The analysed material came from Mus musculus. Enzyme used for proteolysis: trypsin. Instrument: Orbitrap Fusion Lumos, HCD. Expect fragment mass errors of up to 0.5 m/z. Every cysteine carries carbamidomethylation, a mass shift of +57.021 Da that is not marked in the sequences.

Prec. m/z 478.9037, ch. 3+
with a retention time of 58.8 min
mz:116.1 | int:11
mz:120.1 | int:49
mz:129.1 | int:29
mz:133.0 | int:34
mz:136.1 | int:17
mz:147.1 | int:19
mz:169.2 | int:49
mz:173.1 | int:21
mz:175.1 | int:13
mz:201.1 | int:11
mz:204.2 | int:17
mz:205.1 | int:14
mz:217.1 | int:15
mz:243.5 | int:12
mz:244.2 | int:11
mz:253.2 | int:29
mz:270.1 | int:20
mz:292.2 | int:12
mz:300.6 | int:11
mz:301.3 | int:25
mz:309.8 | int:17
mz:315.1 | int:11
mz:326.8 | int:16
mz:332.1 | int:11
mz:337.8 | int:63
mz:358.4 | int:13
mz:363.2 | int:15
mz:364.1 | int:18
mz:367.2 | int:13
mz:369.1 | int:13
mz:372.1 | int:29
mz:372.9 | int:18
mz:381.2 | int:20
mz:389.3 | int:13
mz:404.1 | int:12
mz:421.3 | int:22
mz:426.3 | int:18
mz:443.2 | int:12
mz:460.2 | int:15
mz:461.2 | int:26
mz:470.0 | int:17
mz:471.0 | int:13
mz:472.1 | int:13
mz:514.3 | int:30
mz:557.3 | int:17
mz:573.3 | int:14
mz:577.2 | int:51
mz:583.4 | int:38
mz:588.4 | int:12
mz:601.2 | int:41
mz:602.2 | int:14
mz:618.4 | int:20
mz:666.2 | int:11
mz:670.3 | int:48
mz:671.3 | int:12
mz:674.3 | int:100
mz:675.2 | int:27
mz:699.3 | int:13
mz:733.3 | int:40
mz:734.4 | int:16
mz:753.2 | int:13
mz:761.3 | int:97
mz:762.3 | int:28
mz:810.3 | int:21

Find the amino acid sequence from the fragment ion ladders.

The 3+ precursor ion, m/z 478.9037, has neutral mass 1433.689 Da.

y-ion ladder, read starting at the C-terminus, from H2O plus a proton (19.018):
y1 147.1: +128.1 = K/Q
y2 204.2: +57.1 = G
y3 364.1: +159.9 = C(+57.02)
y? 577.2: +213.1 = a gap, perhaps G + R, or N + V
y? 674.3: +97.1 = P
Last y ion to whole peptide (MH+): 760.4 = an unassigned stretch

b fragments, read from the N-terminus, starting with one proton (1.007):
b2 270.1: +269.1 = a gap, perhaps L/I + R
b3 367.2: +97.1 = P
b4 514.3: +147.1 = F
b5 601.2: +86.9 = S
b6 761.3: +160.1 = C(+57.02)

Together the steps give <269.1>PFSCP<213.1>CG(K/Q), with each open stretch written as its mass.

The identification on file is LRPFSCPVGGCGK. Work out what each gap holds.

269.1 = LR (calculated 269.185)
213.1 = VGG (calculated 213.111)
The peptide's calculated mass is 1433.691 Da.

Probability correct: 99%
Assigned peaks:
- imm. F, 120.1
- y1, 147.1
- y2, 204.2
- b2-NH3, 253.2
- b2, 270.1
- b5++, 301.3
- y7++, 337.8
- y3, 364.1
- b3, 367.2
- b6++, 381.2
- y4-NH3, 404.1
- y5-H2O, 460.2
- b4, 514.3
- a5, 573.3
- y6, 577.2
- y11++, 583.4
- b5, 601.2
- b5 isotope, 602.2
- y7, 674.3
- y7 isotope, 675.2
- b6, 761.3
- b6 isotope, 762.3